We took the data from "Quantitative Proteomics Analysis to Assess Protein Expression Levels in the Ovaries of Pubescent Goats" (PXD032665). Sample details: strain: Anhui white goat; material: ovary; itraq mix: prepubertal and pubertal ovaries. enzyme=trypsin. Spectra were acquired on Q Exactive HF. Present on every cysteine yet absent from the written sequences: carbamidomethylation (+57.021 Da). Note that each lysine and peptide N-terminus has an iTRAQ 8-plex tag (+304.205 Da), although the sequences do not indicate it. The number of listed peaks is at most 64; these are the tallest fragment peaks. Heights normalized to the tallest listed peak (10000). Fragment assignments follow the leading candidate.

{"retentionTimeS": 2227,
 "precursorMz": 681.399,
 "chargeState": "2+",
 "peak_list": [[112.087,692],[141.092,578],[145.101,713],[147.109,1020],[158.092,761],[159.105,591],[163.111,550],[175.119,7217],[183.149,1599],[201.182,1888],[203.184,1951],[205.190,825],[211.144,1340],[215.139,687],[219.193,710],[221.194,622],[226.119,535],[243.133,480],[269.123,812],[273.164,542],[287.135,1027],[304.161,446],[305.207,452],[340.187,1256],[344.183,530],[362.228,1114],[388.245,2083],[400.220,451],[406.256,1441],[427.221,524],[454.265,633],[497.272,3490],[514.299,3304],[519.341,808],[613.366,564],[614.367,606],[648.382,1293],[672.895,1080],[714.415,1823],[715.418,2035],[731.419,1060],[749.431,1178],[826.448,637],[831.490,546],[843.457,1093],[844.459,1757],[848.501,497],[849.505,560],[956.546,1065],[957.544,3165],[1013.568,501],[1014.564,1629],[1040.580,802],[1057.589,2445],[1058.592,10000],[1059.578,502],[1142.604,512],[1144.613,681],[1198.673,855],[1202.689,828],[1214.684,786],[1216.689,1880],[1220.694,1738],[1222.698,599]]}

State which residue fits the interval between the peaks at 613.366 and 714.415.
Delta = 101.049; match: threonine (T) (residue mass 101.048).

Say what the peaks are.
  175.119 y1
  304.161 y2
  514.299 y4
  613.366 y5
  714.415 y6
  843.457 y7
  956.546 y8
  406.256 b1
  519.341 b2
  648.382 b3
  749.431 b4
  848.501 b5
  158.092 y1-NH3
  287.135 y2-NH3
  400.220 y3-NH3
  497.272 y4-NH3
  731.419 b4-H2O
  672.895 prec-NH3^2
  340.187 internal PLE
  344.183 internal LET
  427.221 internal ETVP
  112.087 Imm-R-NH3

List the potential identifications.
TLETVPLER [0.99]

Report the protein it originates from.
Heterogeneous nuclear ribonucleoproteins A2/B1 (A0A8C2NEF0), residues 4 to 12; it is shared, with other genes numbering 1.

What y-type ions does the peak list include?
y1, y2, y4, y5, y6, y7 and y8.

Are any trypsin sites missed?
No missed sites.

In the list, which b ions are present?
b1, b2, b3, b4 and b5.